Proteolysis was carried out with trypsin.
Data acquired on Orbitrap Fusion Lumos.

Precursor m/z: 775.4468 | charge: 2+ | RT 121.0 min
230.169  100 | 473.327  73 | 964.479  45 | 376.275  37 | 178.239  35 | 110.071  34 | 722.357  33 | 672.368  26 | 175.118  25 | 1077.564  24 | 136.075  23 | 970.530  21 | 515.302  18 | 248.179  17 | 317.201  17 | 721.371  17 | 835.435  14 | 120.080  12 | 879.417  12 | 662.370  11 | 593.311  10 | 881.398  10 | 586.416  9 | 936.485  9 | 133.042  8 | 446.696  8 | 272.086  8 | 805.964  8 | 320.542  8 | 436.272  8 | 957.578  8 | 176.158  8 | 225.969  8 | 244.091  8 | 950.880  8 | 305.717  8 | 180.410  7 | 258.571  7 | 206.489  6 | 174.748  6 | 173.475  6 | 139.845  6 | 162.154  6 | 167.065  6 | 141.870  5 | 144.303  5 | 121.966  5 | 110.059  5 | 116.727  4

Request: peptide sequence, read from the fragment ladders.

With a charge of 2+, the precursor at m/z 775.4468 amounts to 1548.879 Da as a neutral molecule.

y series | from C-terminus | start H2O + H+ (19.018):
y1 376.275: +357.257 = K(+229.16)
y2 473.327: +97.052 = P
y3 586.416: +113.089 = L/I
y 957.578: +371.162 = a gap (residues unknown)
Beyond the last y ion, up to the whole peptide (MH+): 592.31 = a gap (residues unknown)

Series: b; read from: N-terminus; start: a proton (1.007):
b1 317.201: +316.194 = S with the terminal +229.16
b3 593.311: +276.110 = a mass that would fit E + F
b4 722.357: +129.046 = E
b5 835.435: +113.078 = L/I
b6 964.479: +129.044 = E
b7 1077.564: +113.085 = L/I
How far from the last b ion to MH+ minus water? 454.31 = a mass that would fit K(+229.16) + P

Combined: [TMT6plex]-S(276.110 Da)ELELPK[TMT6plex]. These steps give only the mass of each gap. L is written for L/I.

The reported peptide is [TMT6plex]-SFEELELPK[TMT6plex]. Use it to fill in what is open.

276.110: FE, 276.111 by calculation
The whole peptide comes to 1548.881 Da, against 1548.879 measured.

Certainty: very strong
Labelled peaks: {"Imm-F": 120.080, "whole tag": 230.169, "b1": 317.201, "y1": 376.275, "a2": 436.272, "y2": 473.327, "y3": 586.416, "b3": 593.311, "b4": 722.357, "b5": 835.435, "a6": 936.485, "y6": 957.578, "b6": 964.479, "b7": 1077.564}